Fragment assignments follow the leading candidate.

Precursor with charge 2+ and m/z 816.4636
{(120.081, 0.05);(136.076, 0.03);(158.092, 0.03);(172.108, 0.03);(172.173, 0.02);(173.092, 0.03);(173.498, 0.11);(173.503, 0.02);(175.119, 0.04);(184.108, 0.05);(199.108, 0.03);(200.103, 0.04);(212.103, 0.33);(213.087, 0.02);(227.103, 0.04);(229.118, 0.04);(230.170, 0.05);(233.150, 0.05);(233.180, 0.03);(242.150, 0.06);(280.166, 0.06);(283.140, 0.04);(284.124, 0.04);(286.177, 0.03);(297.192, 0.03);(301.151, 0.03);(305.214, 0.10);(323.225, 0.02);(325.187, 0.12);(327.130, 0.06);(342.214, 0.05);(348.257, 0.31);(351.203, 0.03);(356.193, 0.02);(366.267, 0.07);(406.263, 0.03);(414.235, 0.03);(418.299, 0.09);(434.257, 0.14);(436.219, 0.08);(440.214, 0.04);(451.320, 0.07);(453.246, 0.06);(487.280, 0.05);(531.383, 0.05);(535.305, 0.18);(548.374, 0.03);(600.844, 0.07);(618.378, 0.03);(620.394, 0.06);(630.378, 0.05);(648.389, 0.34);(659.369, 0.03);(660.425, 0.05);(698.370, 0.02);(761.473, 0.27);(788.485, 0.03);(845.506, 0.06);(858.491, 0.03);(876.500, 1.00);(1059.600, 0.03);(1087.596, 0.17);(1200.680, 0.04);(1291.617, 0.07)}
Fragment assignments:
internal QA-CO 172.108
internal AT 173.092
internal PN-CO 184.108
internal QA 200.103
internal PN 212.103
internal DP 213.087
internal LD 229.118
y2 233.150
internal LQ 242.150
internal QAT-H2O 283.140
y3-H2O 286.177
internal QAT 301.151
cleaved tag 305.214
internal PNL 325.187
internal DPN 327.130
internal NLQ 356.193
a1 406.263
y4-H2O 414.235
b1 434.257
internal LDPN 440.214
internal PNLQ 453.246
b2 535.305
a3 620.394
b3-H2O 630.378
b3 648.389
y6 659.369
b4 761.473
b5-H2O 858.491
b5 876.500
a7 1059.600
b7 1087.596
b8 1200.680
Possible identities: {"(+304.21)-ETILDPNLQATL": "confident"}
Elemental formula: C66[13C]7H123N15[15N]2O24
Monoisotopic mass: 1630.9102 Da
Explained intensity: 67%
Backbone bonds with an ion: 9 of 11
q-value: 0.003

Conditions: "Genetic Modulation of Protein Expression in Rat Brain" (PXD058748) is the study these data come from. Organism of origin: Rattus norvegicus. Experimental condition: material: whole brain. Digestion: trypsin. Fragmentation was carried out by HCD, with Orbitrap Fusion as the instrument.